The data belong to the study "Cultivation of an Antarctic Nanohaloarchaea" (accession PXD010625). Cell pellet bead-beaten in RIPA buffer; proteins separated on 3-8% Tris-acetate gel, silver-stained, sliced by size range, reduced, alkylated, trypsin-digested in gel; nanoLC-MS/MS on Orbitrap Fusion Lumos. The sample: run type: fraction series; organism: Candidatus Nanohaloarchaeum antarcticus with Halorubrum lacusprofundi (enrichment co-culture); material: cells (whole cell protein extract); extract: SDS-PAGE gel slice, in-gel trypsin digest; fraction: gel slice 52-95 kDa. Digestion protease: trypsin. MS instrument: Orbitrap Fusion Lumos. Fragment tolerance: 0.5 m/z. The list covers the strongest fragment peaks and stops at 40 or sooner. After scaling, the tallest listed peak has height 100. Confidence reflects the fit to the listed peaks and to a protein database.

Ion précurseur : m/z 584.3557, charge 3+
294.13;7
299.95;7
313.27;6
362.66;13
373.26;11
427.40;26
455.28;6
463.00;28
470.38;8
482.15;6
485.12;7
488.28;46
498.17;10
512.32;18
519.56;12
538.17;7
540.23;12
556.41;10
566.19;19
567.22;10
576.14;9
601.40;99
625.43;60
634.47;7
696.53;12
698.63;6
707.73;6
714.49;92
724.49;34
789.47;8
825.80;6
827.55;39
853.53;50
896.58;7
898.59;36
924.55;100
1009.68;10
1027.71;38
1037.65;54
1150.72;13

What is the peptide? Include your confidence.
RGQIGLVEALLLDVVR - 99%

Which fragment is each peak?
b(6)++ at 313.27; b(7)++ at 362.66; y(3) at 373.26; b(8)++ at 427.40; b(4) at 455.28; b(9)++ at 463.00; y(4)-H2O at 470.38; y(4) at 488.28; b(5) at 512.32; b(10)++ at 519.56; b(11)++ at 576.14; y(5) at 601.40; b(6) at 625.43; y(6) at 714.49; b(7) at 724.49; y(7) at 827.55; b(8) at 853.53; a(9) at 896.58; y(8) at 898.59; b(9) at 924.55; a(10) or y(9)-H2O at 1009.68; y(9) at 1027.71; b(10) at 1037.65; b(11) at 1150.72

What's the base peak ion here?
Identity of m/z 924.55: b(9) - the first 9 residues (RGQIGLVEA), charge 1+.

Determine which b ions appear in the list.
b4, b5, b6, b7, b8, b9, b10 and b11.

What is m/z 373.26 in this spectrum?
Assignment for m/z 373.26: y(3), i.e. the last 3 residues (VVR), charge 1+.

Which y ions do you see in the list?
y3, y4, y5, y6, y7, y8 and y9.